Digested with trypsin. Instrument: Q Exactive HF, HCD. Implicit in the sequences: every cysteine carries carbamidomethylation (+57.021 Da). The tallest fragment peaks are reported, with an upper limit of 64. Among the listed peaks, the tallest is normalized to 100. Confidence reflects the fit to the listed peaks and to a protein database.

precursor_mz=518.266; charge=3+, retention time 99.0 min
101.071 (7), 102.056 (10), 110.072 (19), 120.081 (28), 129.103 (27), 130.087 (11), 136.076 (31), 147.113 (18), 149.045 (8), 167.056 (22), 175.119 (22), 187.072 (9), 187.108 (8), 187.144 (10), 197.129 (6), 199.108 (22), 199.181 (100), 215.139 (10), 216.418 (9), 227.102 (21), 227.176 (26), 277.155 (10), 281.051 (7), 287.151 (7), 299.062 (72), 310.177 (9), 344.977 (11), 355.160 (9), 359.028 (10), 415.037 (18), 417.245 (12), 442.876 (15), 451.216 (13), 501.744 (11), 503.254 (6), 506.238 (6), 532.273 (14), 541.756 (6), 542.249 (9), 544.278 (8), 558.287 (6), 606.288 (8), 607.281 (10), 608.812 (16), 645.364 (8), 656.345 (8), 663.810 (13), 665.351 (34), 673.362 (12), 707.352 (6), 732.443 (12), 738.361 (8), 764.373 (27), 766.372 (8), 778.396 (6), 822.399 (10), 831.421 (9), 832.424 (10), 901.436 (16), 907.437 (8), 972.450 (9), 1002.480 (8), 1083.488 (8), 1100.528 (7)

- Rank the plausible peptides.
    LIPEQSFGHSFYK, 99%

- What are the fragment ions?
  y1+ = 147.113; y2+ = 310.177; y4+ = 544.278; y6+ = 738.361; y8+ = 972.450; y11++ = 663.810; y11+++ = 442.876; b2+ = 227.176; y1-H2O+ = 129.103; y1-NH3+ = 130.087; y9-NH3+ = 1083.488; y9-H2O++ = 541.756; y9-NH3++ = 542.249; a2+ = 199.181; internal PEQ = 355.160; imm. Q = 101.071; imm. E = 102.056; imm. H = 110.072; imm. F = 120.081; imm. Y = 136.076